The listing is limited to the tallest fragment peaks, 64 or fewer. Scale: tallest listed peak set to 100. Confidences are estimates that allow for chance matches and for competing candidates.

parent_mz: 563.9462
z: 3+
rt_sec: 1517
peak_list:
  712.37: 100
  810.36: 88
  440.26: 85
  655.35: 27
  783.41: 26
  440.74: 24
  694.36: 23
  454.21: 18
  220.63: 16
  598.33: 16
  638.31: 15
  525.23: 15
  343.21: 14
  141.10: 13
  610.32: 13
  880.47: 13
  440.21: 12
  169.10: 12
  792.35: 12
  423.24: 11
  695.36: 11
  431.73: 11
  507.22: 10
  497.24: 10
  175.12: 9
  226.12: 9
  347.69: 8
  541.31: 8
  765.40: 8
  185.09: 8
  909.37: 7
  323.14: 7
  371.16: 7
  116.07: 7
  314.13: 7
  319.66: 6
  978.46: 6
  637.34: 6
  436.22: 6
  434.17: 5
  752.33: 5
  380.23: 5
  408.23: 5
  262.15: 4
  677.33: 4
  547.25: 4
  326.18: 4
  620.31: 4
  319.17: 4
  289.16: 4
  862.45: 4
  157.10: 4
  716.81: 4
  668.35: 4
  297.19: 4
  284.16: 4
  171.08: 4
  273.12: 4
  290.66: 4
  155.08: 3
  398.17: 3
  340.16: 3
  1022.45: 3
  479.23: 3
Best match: PSEGPGLGDPAGGGTPPAR [secure]
Modifications: none
Matched intensity: 85%
Species: Homo sapiens
Order taken from the database: P1-S2, P5-G6, G8-D9, P17-A18
Fragment annotation: 141.10 int PA-CO; 155.08 int GP; 157.10 a2; 169.10 int PA; 175.12 y1; 185.09 b2; 220.63 y4^2+; 226.12 int PAG; 262.15 y5-H2O^2+; 273.12 int GGGT; 290.66 y6-H2O^2+; 314.13 b3; 319.17 y7-H2O^2+; 326.18 y3-NH3; 340.16 int PAGGG; 343.21 y3; 347.69 y8-H2O^2+; 371.16 b4; 423.24 y4-NH3; 431.73 y10-H2O^2+; 440.21 int PGLGD; 440.26 y4; 440.74 y10^2+; 497.24 a6; 507.22 b6-H2O; 525.23 b6; 541.31 y5; 598.33 y6; 610.32 a7; 620.31 b7-H2O; 637.34 y7-H2O; 638.31 b7; 655.35 y7; 677.33 b8-H2O; 694.36 y8-H2O; 712.37 y8; 765.40 y9-H2O; 783.41 y9; 792.35 b9-H2O; 810.36 b9; 862.45 y10-H2O; 880.47 y10; 978.46 b11

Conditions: Sample from Homo sapiens. Fragmentation type: HCD.